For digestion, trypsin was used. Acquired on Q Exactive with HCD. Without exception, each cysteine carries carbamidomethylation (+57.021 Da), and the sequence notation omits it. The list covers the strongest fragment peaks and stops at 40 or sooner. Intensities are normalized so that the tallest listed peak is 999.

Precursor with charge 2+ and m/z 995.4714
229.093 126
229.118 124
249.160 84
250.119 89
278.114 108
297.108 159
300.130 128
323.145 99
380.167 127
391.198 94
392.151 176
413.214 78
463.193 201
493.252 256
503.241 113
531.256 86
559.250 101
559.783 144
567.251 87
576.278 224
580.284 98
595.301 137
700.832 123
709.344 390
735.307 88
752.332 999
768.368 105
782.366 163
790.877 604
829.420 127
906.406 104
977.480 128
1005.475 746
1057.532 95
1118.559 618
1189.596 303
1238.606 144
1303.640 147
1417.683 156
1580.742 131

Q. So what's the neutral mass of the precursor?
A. Neutral mass = 2 × (m/z − 1.00728) = 1988.928 Da.

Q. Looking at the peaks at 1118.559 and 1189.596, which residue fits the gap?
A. The spacing comes out at 71.037. That corresponds to alanine (A), residue mass 71.037.

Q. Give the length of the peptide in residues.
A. Number of residues: 19.

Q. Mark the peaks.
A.
297.11,y2 +DY
1238.61,y11
323.15,b3 +ANH
380.17,b4 +G
493.25,b5 +I
580.28,b6 +S
752.33,b8 +GD
906.41,b10 +PG
1005.48,b11 +V
503.24,b11^2
1118.56,b12 +I
559.78,b12^2
1189.60,b13 +A
595.30,b13^2
1303.64,b14 +N
1417.68,b15 +N
709.34,b15^2
1580.74,b16 +Y
790.88,b16^2
735.31,b8-NH3
700.83,b15-NH3^2
782.37,b16-NH3^2
977.48,a11
229.09,internal-NN
229.12,internal-ID
250.12,internal-NY-CO
278.11,internal-NY
300.13,internal-ANN
391.20,internal-NYI
413.21,internal-IANN
463.19,internal-ANNY

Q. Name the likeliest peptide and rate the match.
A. ANHGISGDPGVIANNYIDY
Posterior probability: 0.99
Alternatives: none